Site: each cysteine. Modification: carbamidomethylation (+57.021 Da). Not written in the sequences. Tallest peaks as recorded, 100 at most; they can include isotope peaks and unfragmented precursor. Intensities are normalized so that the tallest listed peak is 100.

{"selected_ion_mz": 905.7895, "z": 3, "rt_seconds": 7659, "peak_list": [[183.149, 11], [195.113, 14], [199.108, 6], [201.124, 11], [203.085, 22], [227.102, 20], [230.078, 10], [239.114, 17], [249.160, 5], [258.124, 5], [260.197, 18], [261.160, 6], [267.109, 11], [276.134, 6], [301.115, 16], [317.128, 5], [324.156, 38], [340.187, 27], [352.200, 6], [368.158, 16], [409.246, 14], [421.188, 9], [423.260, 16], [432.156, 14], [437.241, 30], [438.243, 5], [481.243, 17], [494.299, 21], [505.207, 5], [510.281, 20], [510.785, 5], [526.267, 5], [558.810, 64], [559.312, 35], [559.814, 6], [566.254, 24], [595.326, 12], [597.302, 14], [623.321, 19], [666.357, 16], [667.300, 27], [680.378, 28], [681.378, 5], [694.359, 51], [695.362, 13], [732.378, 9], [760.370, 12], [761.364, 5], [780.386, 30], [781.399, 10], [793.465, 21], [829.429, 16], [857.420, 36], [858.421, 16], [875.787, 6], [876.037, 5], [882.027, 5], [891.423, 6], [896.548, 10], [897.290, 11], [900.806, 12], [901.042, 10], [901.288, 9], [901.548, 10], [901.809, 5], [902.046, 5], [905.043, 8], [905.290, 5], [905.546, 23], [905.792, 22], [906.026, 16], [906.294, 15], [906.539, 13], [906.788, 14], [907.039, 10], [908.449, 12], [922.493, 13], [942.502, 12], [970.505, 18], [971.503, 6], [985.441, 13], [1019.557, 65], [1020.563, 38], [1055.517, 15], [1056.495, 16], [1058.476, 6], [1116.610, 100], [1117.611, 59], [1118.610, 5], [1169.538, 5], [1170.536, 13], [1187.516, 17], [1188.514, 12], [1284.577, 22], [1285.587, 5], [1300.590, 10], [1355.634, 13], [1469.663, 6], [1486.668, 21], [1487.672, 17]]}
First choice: MANDFQITHELADLPPELWAYLK (0.99)
Mods: none
Formula: C126H187N29O36S
Precursor error: +1.9 ppm
Share of listed intensity explained: 58%
Bond coverage: 15 of 22
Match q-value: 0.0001
Neutral mass: 2714.347 Da
Order not shown by the fragments: M1-A2, F5-H9, A12-D13, L22-K23
Peaks accounted for: y2 (260.20), y3 (423.26), y4 (494.30), y5 (680.38), y6 (793.47), y7 (922.49), y8 (1019.56), y8++ (510.28), y9 (1116.61), y9++ (558.81), b2 (203.09), b3 (317.13), b4 (432.16), b9 (1058.48), b10 (1187.52), b11 (1300.59), b13 (1486.67), parent+++ (905.79), int AND (301.12), int PPE (324.16), int PEL (340.19), int ITH (352.20), int THE (368.16), int WAY (421.19), int LPPE (437.24), int ITHE (481.24), int NDFQ (505.21), int PELW (526.27), int PELWA (597.30), int PPELW (623.32), int PPELWA (694.36), int PELWAY (760.37), int LPPE isotope (438.24), y8++ isotope (510.79), y9++ isotope (559.31), y9++ 2nd isotope (559.81), y5 isotope (681.38), int PPELWA isotope (695.36), y8 isotope (1020.56), y9 isotope (1117.61), y9 2nd isotope (1118.61), b10 isotope (1188.51), b13 isotope (1487.67)

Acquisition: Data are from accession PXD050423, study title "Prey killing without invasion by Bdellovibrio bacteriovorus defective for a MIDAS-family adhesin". Experimental condition: organism: Escherichia coli prey with Bdellovibrio bacteriovorus predator; strain: B. bacteriovorus HD100 Δbd0875 on E. coli S17-1; material: empty bdelloplasts enriched by Percoll gradient; genotype: predator deletion of bd0875 (MIDAS adhesin). The peptides result from digestion with trypsin. The measurements used Q Exactive as the mass spectrometer and HCD for fragmentation.